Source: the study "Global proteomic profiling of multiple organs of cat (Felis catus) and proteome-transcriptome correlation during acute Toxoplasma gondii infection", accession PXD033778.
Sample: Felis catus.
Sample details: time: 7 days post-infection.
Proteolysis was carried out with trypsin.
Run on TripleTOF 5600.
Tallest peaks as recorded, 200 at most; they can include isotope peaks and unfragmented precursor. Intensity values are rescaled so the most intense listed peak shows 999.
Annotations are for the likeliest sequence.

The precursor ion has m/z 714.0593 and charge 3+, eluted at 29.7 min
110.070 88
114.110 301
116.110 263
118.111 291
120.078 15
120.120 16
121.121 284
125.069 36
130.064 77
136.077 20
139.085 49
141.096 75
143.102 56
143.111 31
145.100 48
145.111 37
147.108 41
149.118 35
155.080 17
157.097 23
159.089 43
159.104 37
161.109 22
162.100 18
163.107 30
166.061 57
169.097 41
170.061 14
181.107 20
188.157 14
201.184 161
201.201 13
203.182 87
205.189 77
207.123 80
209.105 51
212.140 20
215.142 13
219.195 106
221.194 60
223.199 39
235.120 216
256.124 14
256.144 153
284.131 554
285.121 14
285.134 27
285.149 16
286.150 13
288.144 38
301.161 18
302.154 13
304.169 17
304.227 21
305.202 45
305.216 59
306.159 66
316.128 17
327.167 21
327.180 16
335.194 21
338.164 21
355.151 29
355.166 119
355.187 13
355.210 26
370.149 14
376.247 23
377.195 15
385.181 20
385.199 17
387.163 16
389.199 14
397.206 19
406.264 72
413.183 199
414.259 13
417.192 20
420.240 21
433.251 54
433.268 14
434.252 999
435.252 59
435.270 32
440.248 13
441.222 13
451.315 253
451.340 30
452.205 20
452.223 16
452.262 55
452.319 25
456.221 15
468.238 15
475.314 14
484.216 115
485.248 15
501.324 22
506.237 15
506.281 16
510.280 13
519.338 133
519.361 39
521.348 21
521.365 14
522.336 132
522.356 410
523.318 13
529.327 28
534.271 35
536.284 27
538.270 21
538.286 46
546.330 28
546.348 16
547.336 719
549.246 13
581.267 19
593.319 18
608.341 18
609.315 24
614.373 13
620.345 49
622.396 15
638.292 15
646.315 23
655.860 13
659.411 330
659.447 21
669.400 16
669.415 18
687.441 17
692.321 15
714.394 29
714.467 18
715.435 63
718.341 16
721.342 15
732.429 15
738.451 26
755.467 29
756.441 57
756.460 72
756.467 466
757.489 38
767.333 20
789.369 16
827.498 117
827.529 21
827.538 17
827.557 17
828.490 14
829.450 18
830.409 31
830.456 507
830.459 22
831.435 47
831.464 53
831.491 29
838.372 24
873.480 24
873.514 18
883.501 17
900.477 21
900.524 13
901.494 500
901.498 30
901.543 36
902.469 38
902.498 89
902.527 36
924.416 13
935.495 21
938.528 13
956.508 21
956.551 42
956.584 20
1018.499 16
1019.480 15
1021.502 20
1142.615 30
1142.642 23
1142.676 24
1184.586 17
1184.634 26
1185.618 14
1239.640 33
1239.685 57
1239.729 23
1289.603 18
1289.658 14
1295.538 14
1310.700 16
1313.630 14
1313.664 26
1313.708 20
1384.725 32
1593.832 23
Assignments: 451.315 is y1, 522.356 is y2, 659.411 is y3, 756.467 is y4, 827.498 is y5, 414.259 is y5++, 956.551 is y6, 1142.615 is y7, 1239.685 is y8, 620.345 is y8++, 1310.700 is y9, 655.860 is y9++, 1593.832 is y12, 434.252 is b1, 547.336 is b2, 830.456 is b5, 901.494 is b6, 1184.634 is b8, 1313.664 is b9, 1384.725 is b10, 738.451 is y4-H2O, 938.528 is y6-H2O, 529.327 is b2-H2O, 406.264 is a1, 519.338 is a2, 169.097 is internal PA, 181.107 is internal HA-CO, 207.123 is internal PH-CO, 209.105 is internal HA, 235.120 is internal PH, 306.159 is internal APH, 316.128 is internal WE, 377.195 is internal APHA, 397.206 is internal IPAD, 413.183 is internal PWE, 484.216 is internal APWE, 638.292 is internal PADAPW, 110.070 is H immonium, 159.089 is W immonium, 114.110 is reporter, 116.110 is reporter, 118.111 is reporter, 120.120 is reporter, 121.121 is reporter, 435.252 is b1 13C, 831.464 is b5 13C
Ranked matches:
#1 (+304.21)-EIPADAPWEAPHAK(+304.21) (0.99)
PTMs: an iTRAQ 8-plex tag on the N-terminus and an iTRAQ 8-plex tag on K14; Formula: C84[13C]14H150N24[15N]2O27; Error: -0.6 ppm; Bond coverage: 11 of 13; Taxon: Felis catus; Neutral mass: 2139.156 Da; Order not fixed by the main ion series: P3-D5